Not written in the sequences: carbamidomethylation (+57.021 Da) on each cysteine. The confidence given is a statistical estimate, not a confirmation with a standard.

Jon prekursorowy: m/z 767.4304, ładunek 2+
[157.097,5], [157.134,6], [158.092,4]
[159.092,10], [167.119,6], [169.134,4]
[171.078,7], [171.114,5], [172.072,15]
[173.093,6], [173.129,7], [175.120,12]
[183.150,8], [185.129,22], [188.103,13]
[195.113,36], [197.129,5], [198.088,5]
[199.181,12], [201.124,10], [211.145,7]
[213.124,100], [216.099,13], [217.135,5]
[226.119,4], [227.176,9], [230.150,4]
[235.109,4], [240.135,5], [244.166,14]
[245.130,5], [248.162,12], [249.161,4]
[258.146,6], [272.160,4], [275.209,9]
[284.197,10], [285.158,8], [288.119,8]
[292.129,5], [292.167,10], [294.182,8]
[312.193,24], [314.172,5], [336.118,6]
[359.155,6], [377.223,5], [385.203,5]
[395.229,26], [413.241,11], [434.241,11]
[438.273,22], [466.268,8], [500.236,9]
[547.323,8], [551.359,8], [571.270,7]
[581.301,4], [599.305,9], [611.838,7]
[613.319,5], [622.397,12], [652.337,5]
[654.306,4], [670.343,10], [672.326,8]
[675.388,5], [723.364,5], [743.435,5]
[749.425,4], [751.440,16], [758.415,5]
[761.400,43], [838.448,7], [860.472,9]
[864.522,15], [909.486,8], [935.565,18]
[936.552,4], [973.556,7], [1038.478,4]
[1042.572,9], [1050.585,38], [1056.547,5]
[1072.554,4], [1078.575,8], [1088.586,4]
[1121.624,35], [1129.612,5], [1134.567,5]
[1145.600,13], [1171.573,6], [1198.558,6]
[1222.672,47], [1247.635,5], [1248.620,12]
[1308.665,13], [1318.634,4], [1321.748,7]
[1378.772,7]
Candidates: {"[Acetyl]-LGVTADAIEAIYKK": "80%"}
Observed mass: 1532.846 Da
Interpreted peaks: b2 at 213.124, y11 at 1222.672, y9 at 1050.585, b2-H2O at 195.113, y10 at 1121.624, b4-H2O at 395.229, b3 at 312.193, y3 at 438.273, a2 at 185.129, y8 at 935.565, y6 at 751.440, y7 at 864.522, y5 at 622.397, b4 at 413.241, int YK at 292.167, a3 at 284.197, b7 at 670.343, int VT at 201.124, y2 at 275.209, b6 at 599.305, int TAD at 288.119, b5-H2O at 466.268, y4 at 551.359, b11-H2O at 1078.575, b3-H2O at 294.182, y12 at 1321.748, int VT-CO at 173.129, y11++ at 611.838, y13 at 1378.772, int GVT at 258.146, int TA at 173.093, int TADA at 359.155, int AIE at 314.172, int GV at 157.097, int GVT-H2O at 240.135, b7-H2O at 652.337, b6-H2O at 581.301, int VTA at 272.160

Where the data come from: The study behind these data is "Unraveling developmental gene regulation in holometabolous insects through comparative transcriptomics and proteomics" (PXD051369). The sample analysed here came from Bombyx mori. Experimental condition: material: whole animal; time: pupa, day 3 post-pupation; stage: pupa. Protein cleavage by trypsin. Spectra were recorded on Orbitrap Exploris 480 using HCD fragmentation.